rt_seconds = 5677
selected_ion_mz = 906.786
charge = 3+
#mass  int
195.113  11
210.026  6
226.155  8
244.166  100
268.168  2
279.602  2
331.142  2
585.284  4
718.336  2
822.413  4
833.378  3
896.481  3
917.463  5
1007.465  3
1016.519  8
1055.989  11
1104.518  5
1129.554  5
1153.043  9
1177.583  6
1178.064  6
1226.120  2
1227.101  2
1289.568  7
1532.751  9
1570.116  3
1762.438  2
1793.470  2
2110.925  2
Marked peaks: 244.166 -> y2 | 585.284 -> y5 | 1177.583 -> y10 | 718.336 -> y12^2 | 1532.751 -> y13 | 1226.120 -> y22^2 | 268.168 -> b3 | 226.155 -> y2-H2O | 195.113 -> internal-PP
Rank 1: VAPPPPPMTAQVPEETYATRPEDPK (90%)
Modifications: none
Explained intensity: 62%
Backbone bonds with an ion: 6 of 24
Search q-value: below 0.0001
Source protein: Uncharacterized protein (LtaPh_3633600, A0A640L0U1)
Residues: 118-142
Species: Leishmania tarentolae
Stretches of unproven order: V1-P3, P4-V12, T16-R20, P21-D23, P24-K25

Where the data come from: The study's record names Leishmania tarentolae and Trypanosoma cruzi cruzi. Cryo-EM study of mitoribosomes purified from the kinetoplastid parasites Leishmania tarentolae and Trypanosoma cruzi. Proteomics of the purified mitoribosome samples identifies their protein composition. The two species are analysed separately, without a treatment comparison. Digestion enzyme: trypsin. The instrument in this experiment was Q Exactive.